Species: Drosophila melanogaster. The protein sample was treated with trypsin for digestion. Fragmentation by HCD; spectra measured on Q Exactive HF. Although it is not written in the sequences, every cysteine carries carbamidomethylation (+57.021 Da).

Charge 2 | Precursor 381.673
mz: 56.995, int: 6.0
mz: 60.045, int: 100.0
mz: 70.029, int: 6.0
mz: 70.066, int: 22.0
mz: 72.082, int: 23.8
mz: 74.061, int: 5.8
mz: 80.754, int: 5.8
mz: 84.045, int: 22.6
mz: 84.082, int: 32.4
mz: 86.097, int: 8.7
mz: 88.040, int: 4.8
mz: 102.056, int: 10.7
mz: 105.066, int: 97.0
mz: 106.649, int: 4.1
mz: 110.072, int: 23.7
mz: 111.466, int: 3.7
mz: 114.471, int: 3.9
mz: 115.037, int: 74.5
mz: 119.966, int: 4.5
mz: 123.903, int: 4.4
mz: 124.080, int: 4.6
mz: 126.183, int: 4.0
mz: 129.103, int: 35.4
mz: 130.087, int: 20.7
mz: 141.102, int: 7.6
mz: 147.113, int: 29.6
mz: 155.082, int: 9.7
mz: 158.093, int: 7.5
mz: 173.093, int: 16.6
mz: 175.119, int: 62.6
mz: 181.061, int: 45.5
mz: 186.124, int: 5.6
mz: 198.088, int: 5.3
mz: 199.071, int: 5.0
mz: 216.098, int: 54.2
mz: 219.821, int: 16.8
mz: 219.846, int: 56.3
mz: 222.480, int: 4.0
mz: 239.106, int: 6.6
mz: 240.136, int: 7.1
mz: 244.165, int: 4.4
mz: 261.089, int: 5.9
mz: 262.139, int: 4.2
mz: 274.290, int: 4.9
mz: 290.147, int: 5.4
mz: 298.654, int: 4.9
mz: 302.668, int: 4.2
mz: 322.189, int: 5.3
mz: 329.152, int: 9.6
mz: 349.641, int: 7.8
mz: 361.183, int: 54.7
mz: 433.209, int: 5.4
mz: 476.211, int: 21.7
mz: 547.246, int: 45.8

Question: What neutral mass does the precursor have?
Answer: Using (m/z − 1.00728) × 2, the mass is 761.331 Da.

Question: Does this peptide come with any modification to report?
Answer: No modifications to list.

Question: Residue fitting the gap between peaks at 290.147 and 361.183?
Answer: The gap is 71.036, which matches alanine (A), residue mass 71.037.

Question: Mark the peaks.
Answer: 60.045 is a1 | 84.045 is Q-NH3 immonium | 88.040 is D immonium | 158.093 is y1-NH3 | 175.119 is y1 | 198.088 is b2-H2O | 199.071 is b2-NH3 | 216.098 is b2 | 290.147 is y2 | 329.152 is y6-H2O++ | 361.183 is y3 | 476.211 is y4 | 547.246 is y5

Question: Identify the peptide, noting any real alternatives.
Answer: SQADADR
Match probability: 99%
Could also be: none

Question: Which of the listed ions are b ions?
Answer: b2.